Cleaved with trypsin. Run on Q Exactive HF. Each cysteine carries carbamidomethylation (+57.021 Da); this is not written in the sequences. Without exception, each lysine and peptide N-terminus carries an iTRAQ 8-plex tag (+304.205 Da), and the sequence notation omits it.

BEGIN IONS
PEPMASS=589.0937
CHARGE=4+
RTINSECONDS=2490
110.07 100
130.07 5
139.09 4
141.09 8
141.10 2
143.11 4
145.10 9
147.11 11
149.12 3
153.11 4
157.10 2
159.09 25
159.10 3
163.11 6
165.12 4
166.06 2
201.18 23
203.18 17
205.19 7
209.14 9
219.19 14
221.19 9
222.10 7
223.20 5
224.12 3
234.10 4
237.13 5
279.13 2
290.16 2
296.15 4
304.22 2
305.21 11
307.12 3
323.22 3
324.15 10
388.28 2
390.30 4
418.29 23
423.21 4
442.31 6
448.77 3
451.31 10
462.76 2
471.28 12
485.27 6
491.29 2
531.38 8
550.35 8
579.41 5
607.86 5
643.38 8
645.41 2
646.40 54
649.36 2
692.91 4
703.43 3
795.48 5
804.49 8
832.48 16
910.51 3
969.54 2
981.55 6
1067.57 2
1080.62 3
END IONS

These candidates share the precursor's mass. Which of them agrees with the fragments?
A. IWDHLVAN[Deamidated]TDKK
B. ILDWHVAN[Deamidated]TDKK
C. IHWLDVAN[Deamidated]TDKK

Answer: B
Matched b and y ions stand at 9 for A, 12 for B and 9 for C.

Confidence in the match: confident, 98%
Peak assignments:
110.07 immonium H
646.40 b3+
159.09 immonium W
418.29 b1+
832.48 b4+
305.21 whole tag
451.31 y1+
324.15 int. WH
209.14 int. HV-CO
804.49 a4+
643.38 y6++
531.38 b2+
550.35 y4++
485.27 b5++
442.31 y2++
237.13 int. HV
607.86 y5++
692.91 y7++
296.15 int. WH-CO
390.30 a1+
969.54 b5+